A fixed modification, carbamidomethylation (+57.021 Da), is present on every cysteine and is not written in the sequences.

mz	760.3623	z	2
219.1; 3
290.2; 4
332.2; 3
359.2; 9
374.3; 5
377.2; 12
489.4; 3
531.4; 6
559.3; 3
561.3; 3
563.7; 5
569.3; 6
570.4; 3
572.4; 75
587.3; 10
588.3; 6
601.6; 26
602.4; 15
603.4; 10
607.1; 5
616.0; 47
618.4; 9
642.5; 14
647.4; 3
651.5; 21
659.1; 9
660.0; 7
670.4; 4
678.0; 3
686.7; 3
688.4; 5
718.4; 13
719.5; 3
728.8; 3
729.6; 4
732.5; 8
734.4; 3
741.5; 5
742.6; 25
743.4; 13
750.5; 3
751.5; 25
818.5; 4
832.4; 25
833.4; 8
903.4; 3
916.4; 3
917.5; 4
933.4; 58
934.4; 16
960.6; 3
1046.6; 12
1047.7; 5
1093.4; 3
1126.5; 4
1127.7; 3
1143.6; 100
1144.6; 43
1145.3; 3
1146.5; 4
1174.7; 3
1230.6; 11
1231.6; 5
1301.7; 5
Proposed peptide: FAASPITNDNDQAR (99%)
Precursor mass error: +2.5 ppm
Share of listed intensity explained: 74%
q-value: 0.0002
Source protein: Putative asparagine synthetase [glutamine-hydrolyzing] (asnB, P9WN33)
Organism: Mycobacterium tuberculosis
Measured neutral mass: 1518.710 Da
Stretches of unproven order: F1-A2, Q12-R14
Marked peaks: y10 at 1143.6, y10++ at 572.4, y8 at 933.4, y11++ at 616.0, y10 isotope at 1144.6, prec-H2O++ at 751.5, y7 at 832.4, y12++ at 651.5, y8 isotope at 934.4, y12-H2O++ at 642.5, y6 at 718.4, b4 at 377.2, y9 at 1046.6, y11 at 1230.6, b6 at 587.3, b4-H2O at 359.2, y7 isotope at 833.4, b6-H2O at 569.3, y3 at 374.3, y11 isotope at 1231.6, y12 at 1301.7, b7 at 688.4, y9 isotope at 1047.7, b3 at 290.2, b7-H2O at 670.4, b9 at 917.5, y10-NH3 at 1126.5, b11 at 1146.5, y4 at 489.4, y8-NH3 at 916.4, y10-NH3 isotope at 1127.7, a6 at 559.3, y6 isotope at 719.5, b2 at 219.1

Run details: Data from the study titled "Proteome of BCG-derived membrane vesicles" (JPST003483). The sample was prepared from Mycobacterium tuberculosis variant bovis BCG. Experimental condition: strain: BCG; material: membrane vesicles; extract: SDS-PAGE in-gel tryptic digest. Digested with trypsin. Instrument | LTQ Orbitrap Velos Pro. The fragment scans are low resolution (about ±0.5 m/z).